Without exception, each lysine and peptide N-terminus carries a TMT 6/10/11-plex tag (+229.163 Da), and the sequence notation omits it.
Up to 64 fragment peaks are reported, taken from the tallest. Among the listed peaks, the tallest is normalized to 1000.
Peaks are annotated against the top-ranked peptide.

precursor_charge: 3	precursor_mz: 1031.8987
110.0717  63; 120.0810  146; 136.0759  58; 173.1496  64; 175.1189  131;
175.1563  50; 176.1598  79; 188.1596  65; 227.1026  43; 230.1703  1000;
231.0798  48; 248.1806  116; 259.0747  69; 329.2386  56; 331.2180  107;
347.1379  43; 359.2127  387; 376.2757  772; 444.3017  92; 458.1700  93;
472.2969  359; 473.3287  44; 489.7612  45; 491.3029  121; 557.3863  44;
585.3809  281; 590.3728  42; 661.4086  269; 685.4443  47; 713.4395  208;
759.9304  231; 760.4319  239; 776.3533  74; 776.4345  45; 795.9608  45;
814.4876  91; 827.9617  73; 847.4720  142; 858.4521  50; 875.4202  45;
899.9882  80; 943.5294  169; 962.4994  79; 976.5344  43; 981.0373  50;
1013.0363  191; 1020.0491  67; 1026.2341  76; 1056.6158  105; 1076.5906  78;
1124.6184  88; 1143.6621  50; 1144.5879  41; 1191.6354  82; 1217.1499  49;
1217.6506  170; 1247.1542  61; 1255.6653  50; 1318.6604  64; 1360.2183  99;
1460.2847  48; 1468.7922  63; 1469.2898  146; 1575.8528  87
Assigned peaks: [(376.2757, "y1 +K"), (491.3029, "y2 +D"), (590.3728, "y3 +V"), (661.4086, "y4 +A"), (776.4345, "y5 +D"), (847.4720, "y6 +A"), (962.4994, "y7 +D"), (759.9304, "y10^2 +AQK"), (359.2127, "b1 +E"), (472.2969, "b2 +L"), (585.3809, "b3 +L"), (713.4395, "b4 +Q"), (814.4876, "b5 +T"), (943.5294, "b6 +E"), (1056.6158, "b7 +L"), (1575.8528, "b12"), (1217.1499, "b18^2"), (331.2180, "a1"), (444.3017, "a2"), (557.3863, "a3"), (685.4443, "a4"), (1026.2341, "parent-NH3^3"), (120.0810, "Imm-F"), (230.1703, "tag ion"), (760.4319, "y10^2 M+1")]
First choice: ELLQTELSGFLDAQKDADAVDK
Confidence: very strong, 99%
Not ruled out: none found
Modified residues: only the fixed ones
Formula: C128[13C]12H228N29[15N]3O45
Calculated mass: 3092.6850 Da
Precursor error: -3.5 ppm
Source protein: Protein S100-A1 (S100A1, F6UNB9)
Position in protein: 180-201
Taxon: Equus caballus
Measured neutral mass: 3092.674 Da

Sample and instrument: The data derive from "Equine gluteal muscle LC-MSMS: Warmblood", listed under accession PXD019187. The sample originates from Equus caballus. The study asks which molecular changes drive myofibrillar myopathy (MFM) in Warmblood horses. Gluteus medius biopsies from 5 MFM and 4 control Warmblood horses were profiled by TMT10 quantitative proteomics alongside a separate mRNA-seq dataset. The sample: strain: Warmblood; material: gluteus medius muscle; mixed groups: myofibrillar myopathy and control horses in one TMT10 set; extract: RIPA buffer protein extract, tryptic peptides. Cleaved with trypsin. Mass spectrometer: Q Exactive HF.